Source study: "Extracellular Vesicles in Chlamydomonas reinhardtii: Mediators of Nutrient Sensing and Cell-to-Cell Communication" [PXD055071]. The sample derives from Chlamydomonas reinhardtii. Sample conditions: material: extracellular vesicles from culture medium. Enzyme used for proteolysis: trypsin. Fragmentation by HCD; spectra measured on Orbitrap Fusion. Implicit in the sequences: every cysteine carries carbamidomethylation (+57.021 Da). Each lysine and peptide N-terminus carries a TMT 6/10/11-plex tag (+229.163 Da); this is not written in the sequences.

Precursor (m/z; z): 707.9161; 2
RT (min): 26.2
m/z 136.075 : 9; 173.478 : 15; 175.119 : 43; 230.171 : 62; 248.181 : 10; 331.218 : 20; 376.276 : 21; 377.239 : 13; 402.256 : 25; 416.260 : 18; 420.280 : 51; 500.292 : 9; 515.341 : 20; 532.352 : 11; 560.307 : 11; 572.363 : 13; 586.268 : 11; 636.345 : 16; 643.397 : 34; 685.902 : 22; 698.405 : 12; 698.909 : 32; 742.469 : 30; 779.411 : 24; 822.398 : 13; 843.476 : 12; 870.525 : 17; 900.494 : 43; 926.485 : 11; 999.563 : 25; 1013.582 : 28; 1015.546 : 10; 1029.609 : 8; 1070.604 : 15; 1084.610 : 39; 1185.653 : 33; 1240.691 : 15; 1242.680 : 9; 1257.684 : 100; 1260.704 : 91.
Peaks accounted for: 175.119: y_1, 230.171: tag ion, 331.218: b_1, 402.256: b_2, 416.260: y_4, 515.341: b_3, 572.363: b_4, 643.397: b_5, 698.909: p-H2O 2+, 742.469: b_6, 843.476: y_8, 870.525: b_7, 900.494: y_9, 999.563: b_8, 1013.582: y_10, 1070.604: b_9, 1084.610: y_11
Call: TALGAVQEALGR - 0.99
Elemental formula: C58[13C]4H108N17[15N]O19; Monoisotopic mass: 1413.8143 Da; Error: +2.4 ppm; Share of listed intensity explained: 48%; Cleavages seen: 10 of 11; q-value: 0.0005; Measured neutral mass: 1413.818 Da; Residues the ladder does not order: L10-G11